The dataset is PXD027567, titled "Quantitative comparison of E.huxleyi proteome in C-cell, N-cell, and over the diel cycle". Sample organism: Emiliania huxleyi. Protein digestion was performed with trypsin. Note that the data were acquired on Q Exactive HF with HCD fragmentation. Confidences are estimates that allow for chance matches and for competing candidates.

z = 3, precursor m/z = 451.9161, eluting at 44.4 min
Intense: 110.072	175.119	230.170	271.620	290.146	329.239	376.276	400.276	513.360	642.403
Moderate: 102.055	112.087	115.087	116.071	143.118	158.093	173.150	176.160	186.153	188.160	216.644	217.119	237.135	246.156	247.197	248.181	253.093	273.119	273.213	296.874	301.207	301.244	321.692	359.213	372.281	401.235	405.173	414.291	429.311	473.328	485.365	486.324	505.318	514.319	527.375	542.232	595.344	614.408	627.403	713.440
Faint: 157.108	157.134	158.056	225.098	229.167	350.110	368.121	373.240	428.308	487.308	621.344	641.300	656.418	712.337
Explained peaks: 175.119: y1; 290.146: y2; 405.173: y3; 542.232: y4; 271.620: y4^2; 641.300: y5; 712.337: y6; 329.239: b1; 400.276: b2; 513.360: b3; 642.403: b4; 713.440: b5; 157.108: y1-H2O; 158.093: y1-NH3; 273.119: y2-NH3; 301.244: a1; 372.281: a2; 485.365: a3; 614.408: a4; 225.098: int HD-CO; 237.135: int VH; 253.093: int HD; 368.121: int HDD; 102.055: E immonium; 110.072: H immonium; 112.087: R-NH3 immonium; 230.170: tag ion
Suggested sequence: [+229.1629]-VAIEAVHDDR
Certainty: near certain
Calculated mass: 1352.7251 Da
Precursor mass error: +1.0 ppm
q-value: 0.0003
Order not shown by the fragments: none